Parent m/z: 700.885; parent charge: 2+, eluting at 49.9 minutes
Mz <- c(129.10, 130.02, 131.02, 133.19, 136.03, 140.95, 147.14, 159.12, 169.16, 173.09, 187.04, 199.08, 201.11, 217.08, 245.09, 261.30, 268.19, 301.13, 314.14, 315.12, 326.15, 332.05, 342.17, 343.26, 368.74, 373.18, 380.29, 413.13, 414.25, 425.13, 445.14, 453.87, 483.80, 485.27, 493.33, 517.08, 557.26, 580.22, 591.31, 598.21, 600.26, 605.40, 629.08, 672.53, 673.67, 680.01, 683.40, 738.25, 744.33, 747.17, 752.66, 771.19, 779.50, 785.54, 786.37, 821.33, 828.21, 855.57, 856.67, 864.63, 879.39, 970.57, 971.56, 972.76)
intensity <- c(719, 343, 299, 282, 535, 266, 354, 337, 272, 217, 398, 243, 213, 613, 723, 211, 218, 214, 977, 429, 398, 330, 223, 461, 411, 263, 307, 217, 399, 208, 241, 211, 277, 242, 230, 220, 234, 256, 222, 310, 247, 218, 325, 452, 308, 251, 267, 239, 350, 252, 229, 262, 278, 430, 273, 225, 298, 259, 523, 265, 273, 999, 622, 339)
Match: DESVNAIDLALLK
Chance of being right: 99%
Elemental formula: C61H105N15O22
Calculated monoisotopic mass: 1399.7559 Da
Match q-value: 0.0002
Residues the ladder does not order: D1-E2, D8-A10
Marked peaks:
129.10,y1-18
147.14,y1
217.08,a2
245.09,b2
314.14,b3-18
332.05,b3
373.18,y3
413.13,b4-18
672.53,y6
785.54,y7
786.37,y7 isotope
856.67,y8
970.57,y9
971.56,y9 isotope

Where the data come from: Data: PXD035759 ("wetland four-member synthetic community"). The sample: organism: Ruminiclostridium cellulolyticum + Desulfovibrio vulgaris + Methanospirillum hungatei + Methanosaeta concilii; strain: H10 + Hildenborough + JF-1 + GP6; material: cells (quad-culture cell pellet); medium: modified VM medium with 10 g/L cellulose. Proteins were digested with trypsin. MS instrument: LTQ Orbitrap Elite | fragmentation: HCD. Fragment masses are of low resolution, good to about 0.5 m/z.